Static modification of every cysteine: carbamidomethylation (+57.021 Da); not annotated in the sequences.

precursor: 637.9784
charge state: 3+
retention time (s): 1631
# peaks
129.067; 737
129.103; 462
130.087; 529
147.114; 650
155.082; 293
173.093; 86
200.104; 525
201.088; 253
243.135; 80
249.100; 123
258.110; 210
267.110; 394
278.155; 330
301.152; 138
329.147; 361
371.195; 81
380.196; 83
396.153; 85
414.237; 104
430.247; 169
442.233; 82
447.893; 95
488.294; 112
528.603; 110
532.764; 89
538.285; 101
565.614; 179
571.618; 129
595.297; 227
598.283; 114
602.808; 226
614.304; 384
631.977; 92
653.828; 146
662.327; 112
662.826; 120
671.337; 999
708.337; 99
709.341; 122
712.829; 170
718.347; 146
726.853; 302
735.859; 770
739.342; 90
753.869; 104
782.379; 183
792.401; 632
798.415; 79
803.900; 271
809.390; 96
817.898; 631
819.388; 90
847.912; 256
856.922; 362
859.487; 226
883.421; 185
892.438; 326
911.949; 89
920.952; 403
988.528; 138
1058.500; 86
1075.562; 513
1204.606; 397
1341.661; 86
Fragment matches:
147.11  y1 +K
278.16  y2 +M
488.29  y4 +PL
859.49  y8
430.25  y8++
988.53  y9 +E
1075.56  y10 +S
538.29  y10++
1204.61  y11 +E
602.81  y11++
1341.66  y12 +H
671.34  y12++
735.86  y13++ +E
792.40  y14++ +L
856.92  y15++ +E
571.62  y15+++
892.44  y16++ +A
595.30  y16+++
920.95  y17++ +G
614.30  y17+++
129.07  b2 +AG
200.10  b3 +A
329.15  b4 +E
442.23  b5 +L
708.34  b7 +EH
712.83  b14++
817.90  b16++ +PL
883.42  b17++ +M
129.10  y1-H2O
130.09  y1-NH3
662.33  y12-H2O++
662.83  y12-NH3++
726.85  y13-H2O++
847.91  y15-H2O++
911.95  y17-H2O++
809.39  b16-NH3++
301.15  a4
414.24  a5
631.98  p-H2O+++
173.09  int. AE-CO
201.09  int. AE
243.14  int. EL
249.10  int. EH-H2O
258.11  int. GAE
267.11  int. EH
371.20  int. GAEL
380.20  int. LEH
396.15  int. EHE
Putative peptide: AGAELEHESEGGRTPLMK (prob. 99%)
PTMs: none; Chemical formula: C79H130N24O29S; Theoretical neutral mass: 1910.9156 Da; Intensity explained: 86%; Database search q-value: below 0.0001; Protein's organism: Trichoplusia ni; Precursor neutral mass: 1910.913 Da; Residues the ladder does not order: G11-T14, P15-L16

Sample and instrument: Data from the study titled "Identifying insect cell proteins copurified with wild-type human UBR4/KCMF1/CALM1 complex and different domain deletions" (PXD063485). Material from Trichoplusia ni was analysed. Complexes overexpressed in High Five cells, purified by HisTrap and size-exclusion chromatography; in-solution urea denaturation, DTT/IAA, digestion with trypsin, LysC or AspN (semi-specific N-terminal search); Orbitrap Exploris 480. Sample conditions: strain: High Five cells; material: purified recombinant human UBR4/KCMF1/CALM1 complex with copurified insect proteins; extract: HisTrap affinity and size-exclusion purification. For digestion, trypsin was used. The instrument was Orbitrap Exploris 480, and the fragmentation method was HCD.